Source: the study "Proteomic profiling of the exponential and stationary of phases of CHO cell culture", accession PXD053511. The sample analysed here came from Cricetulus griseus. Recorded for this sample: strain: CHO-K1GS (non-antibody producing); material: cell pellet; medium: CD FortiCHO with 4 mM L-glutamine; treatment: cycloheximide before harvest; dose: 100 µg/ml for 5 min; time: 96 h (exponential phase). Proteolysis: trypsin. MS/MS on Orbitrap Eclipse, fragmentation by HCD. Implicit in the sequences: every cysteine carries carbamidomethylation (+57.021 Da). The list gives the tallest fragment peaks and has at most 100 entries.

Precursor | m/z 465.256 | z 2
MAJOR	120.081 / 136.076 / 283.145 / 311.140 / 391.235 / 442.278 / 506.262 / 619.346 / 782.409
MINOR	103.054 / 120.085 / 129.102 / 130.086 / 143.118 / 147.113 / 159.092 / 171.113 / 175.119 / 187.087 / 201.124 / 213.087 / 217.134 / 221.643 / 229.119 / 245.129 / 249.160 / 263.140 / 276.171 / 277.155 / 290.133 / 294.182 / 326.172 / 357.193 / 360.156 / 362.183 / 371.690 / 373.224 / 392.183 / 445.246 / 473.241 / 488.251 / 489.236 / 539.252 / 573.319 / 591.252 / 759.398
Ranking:
- GLWMPLGR, fairly confident
Mods: none | Elemental formula: C43H68N12O9S | Calculated mass: 928.4953 Da | Matched intensity: 8% | Backbone bonds with an ion: 4 of 7 | Order not shown by the fragments: G1-L2, P5-G7
Identified fragments:
175.119,y1
442.278,y4
221.643,y4++
573.319,y5
759.398,y6
171.113,b2
357.193,b3
371.690,y6-NH3++
143.118,a2
159.092,Imm-W
Probable second peptide in the scan: FYIDPFK, charge 2, m/z 465.24; its peaks: y1 147.113, y2 294.182, b2 311.140, y3 391.235, y4 506.262, b4 539.252, y5 619.346, y6 782.409